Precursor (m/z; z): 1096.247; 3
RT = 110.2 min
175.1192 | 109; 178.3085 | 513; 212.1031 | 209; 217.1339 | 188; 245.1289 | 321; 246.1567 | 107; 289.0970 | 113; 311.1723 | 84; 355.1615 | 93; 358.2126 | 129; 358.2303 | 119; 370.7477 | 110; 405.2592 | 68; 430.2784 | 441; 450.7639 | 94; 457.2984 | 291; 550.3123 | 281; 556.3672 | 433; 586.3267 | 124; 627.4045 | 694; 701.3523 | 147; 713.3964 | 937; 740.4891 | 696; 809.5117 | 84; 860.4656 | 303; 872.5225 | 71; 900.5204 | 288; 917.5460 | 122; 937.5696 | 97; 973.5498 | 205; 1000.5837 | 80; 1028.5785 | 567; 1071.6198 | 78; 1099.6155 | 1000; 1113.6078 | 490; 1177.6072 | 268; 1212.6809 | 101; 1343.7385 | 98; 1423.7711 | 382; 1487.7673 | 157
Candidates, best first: {"[+229.1629]-QVVALC[+57.0215]QAPFLLDDPNVGM[+15.9949]LFPADAIAR": 0.99}
Modified residues: a TMT 6/10/11-plex tag on the N-terminus, carbamidomethylation on C6 and oxidation on M19 | Chemical formula: C145[13C]4H237N36[15N]O42S2 | Monoisotopic mass: 3285.7093 Da | Bond coverage: 17 of 27 | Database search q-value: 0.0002 | Taxon: Arabidopsis thaliana | Neutral mass: 3285.719 Da | Order not fixed by the main ion series: P9-F10, L11-D14, P15-V17, G18-M19, P22-D24, A25-I26
Peak annotations:
175.12,y1
212.10,internal PN
217.13,internal PF-CO
245.13,internal PF
246.16,y2
289.10,internal C[+57.0215]Q
311.17,internal PNV
355.16,internal PADA
358.21,internal PFL
358.23,b1
430.28,y4
457.30,b2
556.37,b3
586.33,internal PFLLD
627.40,b4
701.35,internal PFLLDD
713.40,y7
740.49,b5
860.47,y8
872.52,a6
900.52,b6
973.55,y9
1000.58,a7
1028.58,b7
1071.62,a8
1099.62,b8
1113.61,y11-CH4SO
1177.61,y11
1212.68,y12-CH4SO
1343.74,b10
1423.77,y14-CH4SO
1487.77,y14

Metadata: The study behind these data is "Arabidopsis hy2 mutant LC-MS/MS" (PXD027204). The specimen is from Arabidopsis thaliana. Sample conditions: strain: Col-4; material: seedlings; genotype: wild type; medium: half-strength Murashige and Skoog, 1% sucrose, agar; fraction: 5. Digestion protease: trypsin. Data were collected with HCD fragmentation on Orbitrap Fusion Lumos.